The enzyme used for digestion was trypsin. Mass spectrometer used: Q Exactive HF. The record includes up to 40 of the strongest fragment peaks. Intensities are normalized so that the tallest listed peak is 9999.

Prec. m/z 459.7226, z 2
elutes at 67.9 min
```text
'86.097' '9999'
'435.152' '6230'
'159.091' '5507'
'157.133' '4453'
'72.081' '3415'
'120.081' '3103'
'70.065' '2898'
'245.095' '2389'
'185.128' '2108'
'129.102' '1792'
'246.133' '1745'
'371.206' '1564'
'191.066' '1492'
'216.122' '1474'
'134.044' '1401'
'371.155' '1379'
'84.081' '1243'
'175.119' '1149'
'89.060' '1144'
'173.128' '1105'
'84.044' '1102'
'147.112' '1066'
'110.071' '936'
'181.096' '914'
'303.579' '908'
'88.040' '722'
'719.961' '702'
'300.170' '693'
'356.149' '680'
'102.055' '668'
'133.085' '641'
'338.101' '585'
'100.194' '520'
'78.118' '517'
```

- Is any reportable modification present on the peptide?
  Yes. Mods: oxidation on M6.

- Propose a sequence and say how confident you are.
  ALWLPM[Oxidation]GD (almost certain)

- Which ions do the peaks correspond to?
  134.044: y1; 191.066: y2; 338.101: y3; 435.152: y4; 185.128: b2; 371.206: b3; 371.155: y4-CH4SO; 157.133: a2; 245.095: internal-PM[Oxidation]; 300.170: internal-LW; 70.065: immonium P; 86.097: immonium L/I; 88.040: immonium D; 159.091: immonium W